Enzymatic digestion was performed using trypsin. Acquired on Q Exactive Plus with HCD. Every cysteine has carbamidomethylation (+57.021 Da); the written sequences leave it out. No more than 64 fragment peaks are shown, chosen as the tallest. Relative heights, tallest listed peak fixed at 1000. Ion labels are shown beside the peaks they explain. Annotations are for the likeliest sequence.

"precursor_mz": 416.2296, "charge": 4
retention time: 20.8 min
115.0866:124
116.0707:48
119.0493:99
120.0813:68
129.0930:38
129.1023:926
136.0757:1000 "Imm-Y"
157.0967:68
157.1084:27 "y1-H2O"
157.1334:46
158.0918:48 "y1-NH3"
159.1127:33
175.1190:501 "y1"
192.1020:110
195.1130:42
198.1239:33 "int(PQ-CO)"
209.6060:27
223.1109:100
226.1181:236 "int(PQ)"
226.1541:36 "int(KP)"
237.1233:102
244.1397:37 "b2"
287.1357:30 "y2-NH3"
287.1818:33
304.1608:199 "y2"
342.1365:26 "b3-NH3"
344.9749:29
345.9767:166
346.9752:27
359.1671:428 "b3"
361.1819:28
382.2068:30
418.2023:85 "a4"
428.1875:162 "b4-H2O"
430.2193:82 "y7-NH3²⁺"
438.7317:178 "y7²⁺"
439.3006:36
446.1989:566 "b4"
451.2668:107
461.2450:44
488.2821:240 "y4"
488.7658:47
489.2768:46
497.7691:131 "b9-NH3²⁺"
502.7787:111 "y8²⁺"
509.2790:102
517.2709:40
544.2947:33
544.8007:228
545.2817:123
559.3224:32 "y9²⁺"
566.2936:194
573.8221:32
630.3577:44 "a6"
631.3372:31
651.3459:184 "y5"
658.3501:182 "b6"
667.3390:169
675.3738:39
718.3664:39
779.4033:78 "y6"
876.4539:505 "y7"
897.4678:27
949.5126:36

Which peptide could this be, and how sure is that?
RSDSVIKPQYAIER 99%